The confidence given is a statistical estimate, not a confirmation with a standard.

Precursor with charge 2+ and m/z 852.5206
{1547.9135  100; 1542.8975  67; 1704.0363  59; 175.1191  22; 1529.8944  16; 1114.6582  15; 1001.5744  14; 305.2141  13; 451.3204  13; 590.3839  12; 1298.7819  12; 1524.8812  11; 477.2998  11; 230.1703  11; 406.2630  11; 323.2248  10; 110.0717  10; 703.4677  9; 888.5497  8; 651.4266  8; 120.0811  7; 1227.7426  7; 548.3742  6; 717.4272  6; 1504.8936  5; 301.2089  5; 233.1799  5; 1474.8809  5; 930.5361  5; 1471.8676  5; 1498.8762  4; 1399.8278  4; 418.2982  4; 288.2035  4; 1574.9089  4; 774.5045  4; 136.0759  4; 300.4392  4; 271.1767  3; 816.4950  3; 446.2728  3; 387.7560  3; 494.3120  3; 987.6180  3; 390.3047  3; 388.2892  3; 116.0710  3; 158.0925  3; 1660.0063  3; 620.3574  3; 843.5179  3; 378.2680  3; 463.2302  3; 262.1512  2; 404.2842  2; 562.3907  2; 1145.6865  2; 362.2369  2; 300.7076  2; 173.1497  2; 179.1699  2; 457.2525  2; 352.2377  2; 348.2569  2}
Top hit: (+304.21)-TALLANVGTISAIR
Estimated confidence: 99%
PTMs: a TMTpro tag on the N-terminus
Calculated mass: 1703.0266 Da
Precursor error: +0.0 ppm
Intensity explained: 40%
Backbone bonds with an ion: 11 of 13
Protein: PGC-1 and ERR-induced regulator in muscle protein 1 (PERM1, Q5SV97)
Location: 758-771
Organism: Homo sapiens
Ion assignments: 175.1191 y1, 288.2035 y2, 446.2728 y4, 717.4272 y7, 816.4950 y8, 930.5361 y9, 1001.5744 y10, 1114.6582 y11, 1227.7426 y12, 1298.7819 y13, 406.2630 b1, 477.2998 b2, 590.3839 b3, 703.4677 b4, 774.5045 b5, 888.5497 b6, 987.6180 b7, 1145.6865 b9, 158.0925 y1-NH3, 271.1767 y2-NH3, 378.2680 a1, 562.3907 a3, 843.5179 p-H2O 2+, 1704.0363 p, 305.2141 tag ion

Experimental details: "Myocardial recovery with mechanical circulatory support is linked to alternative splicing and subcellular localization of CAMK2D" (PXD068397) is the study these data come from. Species of origin: Homo sapiens. The protease here was trypsin. Instrument | Q Exactive HF-X. Multiply charged fragments may be listed at their singly charged m/z, since the data were charge-deconvoluted.